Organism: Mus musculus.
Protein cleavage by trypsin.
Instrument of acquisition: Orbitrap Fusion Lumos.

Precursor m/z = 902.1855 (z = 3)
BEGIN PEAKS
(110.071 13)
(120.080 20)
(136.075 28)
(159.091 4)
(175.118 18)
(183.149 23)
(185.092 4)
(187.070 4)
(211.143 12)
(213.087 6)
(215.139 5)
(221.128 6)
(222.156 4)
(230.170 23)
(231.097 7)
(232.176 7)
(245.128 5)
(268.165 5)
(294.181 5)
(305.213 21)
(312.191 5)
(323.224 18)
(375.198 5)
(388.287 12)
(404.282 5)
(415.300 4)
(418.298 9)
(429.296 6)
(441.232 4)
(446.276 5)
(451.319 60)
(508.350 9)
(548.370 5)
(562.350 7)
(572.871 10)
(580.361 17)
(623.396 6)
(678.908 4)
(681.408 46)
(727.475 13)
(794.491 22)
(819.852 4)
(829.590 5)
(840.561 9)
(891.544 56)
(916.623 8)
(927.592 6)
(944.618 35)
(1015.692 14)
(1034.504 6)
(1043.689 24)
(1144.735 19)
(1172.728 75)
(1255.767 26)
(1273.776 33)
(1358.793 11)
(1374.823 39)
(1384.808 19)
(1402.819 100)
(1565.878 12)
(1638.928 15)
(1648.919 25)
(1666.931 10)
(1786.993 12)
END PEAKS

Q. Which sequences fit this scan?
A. [+304.2071]-RVLALSVETEYTFPLTEK[+304.2071]
Assignment confidence: very high

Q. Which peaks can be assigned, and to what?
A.
- immonium F, 120.080
- immonium Y, 136.075
- int. PL-28, 183.149
- int. PL, 211.143
- int. ET-18, 213.087
- int. LT, 215.139
- int. ET, 231.097
- int. FP, 245.128
- int. PLT-18, 294.181
- tag ion, 305.213
- int. PLT, 312.191
- b5^2, 429.296
- int. PLTE, 441.232
- y5^2, 446.276
- y1, 451.319
- y2-18, 562.350
- y2, 580.361
- y3, 681.408
- b4-17, 727.475
- y4, 794.491
- b5-17, 840.561
- y5, 891.544
- a6, 916.623
- b6-17, 927.592
- b6, 944.618
- a7, 1015.692
- b7, 1043.689
- a8, 1144.735
- b8, 1172.728
- b9-18, 1255.767
- b9, 1273.776
- a10, 1374.823
- b10-18, 1384.808
- b10, 1402.819
- b11, 1565.878
- a12, 1638.928
- b12-18, 1648.919
- b12, 1666.931

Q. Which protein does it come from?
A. Large ribosomal subunit protein uL10 (Rplp0, P14869), residues 247 to 264.

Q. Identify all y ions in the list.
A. y1, y2, y3, y4 and y5.

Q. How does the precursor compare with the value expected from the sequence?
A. Theoretical m/z = 902.1854, thus error = +0.1 ppm.